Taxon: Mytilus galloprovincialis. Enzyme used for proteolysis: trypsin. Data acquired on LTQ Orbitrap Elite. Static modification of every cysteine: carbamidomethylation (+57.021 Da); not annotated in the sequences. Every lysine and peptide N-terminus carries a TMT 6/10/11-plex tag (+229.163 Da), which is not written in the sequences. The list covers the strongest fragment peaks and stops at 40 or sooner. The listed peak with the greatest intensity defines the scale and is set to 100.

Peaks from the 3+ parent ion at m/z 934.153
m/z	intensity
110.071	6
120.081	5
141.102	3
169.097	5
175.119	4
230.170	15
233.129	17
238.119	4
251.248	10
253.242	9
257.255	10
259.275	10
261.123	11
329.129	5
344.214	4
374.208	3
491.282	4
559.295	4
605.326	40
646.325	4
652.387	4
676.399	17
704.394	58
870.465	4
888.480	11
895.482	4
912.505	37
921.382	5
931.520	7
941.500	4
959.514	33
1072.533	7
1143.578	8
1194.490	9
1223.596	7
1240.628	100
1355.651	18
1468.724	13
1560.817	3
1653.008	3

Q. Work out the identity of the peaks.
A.
175.12  y1
652.39  y5
912.51  y7
1072.53  y8
1143.58  y9
1240.63  y10
1355.65  y11
1468.72  y12
344.21  b1
491.28  b2
605.33  b3
704.39  b4
888.48  b6
959.51  b7
1560.82  b12
895.48  y7-NH3
1223.60  y10-NH3
870.47  b6-H2O
941.50  b7-H2O
676.40  a4
931.52  a7
141.10  AP-CO internal
169.10  AP internal
233.13  PY-CO internal
261.12  PY internal
329.13  PAC internal
374.21  PYI internal
110.07  immonium H
120.08  immonium F
230.17  whole tag

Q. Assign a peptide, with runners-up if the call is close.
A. NFNVPSAPYILDPACPYHNLIR [high, 99%]

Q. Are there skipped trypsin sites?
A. There are none.